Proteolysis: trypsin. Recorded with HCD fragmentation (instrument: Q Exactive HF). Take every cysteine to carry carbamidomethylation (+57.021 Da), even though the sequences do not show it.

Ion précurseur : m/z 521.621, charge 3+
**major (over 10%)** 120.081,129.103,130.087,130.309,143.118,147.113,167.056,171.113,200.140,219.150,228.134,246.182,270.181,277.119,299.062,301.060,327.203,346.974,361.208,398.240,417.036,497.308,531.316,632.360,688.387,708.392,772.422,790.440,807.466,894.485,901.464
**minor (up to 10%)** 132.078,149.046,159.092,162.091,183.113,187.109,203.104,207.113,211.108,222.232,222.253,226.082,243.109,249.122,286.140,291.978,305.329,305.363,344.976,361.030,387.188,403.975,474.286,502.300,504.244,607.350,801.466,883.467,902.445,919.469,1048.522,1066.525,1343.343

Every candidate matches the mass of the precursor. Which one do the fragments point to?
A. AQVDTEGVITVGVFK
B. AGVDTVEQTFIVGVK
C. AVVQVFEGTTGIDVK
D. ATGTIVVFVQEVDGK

Option C: AVVQVFEGTTGIDVK. Matches among the b and y ions: 1 for A, 3 for B, 11 for C and 1 for D.

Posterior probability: 99%
Ions assigned:
120.081: imm. F
143.118: a2
228.134: internal-VQ
171.113: b2
246.182: y2
531.316: y5
632.360: y6
147.113: y1
129.103: y1-H2O
398.240: b4
327.203: internal-VVQ
200.140: internal-VQ-CO
361.208: y3
901.464: y9-H2O
497.308: b5
130.087: y1-NH3
270.181: b3
277.119: internal-FE
772.422: y8-H2O
286.140: internal-GID
1048.522: y10-H2O
387.188: internal-TGID
249.122: internal-FE-CO
474.286: y4
919.469: y9
504.244: internal-QVFE
203.104: internal-TT
902.445: y9-NH3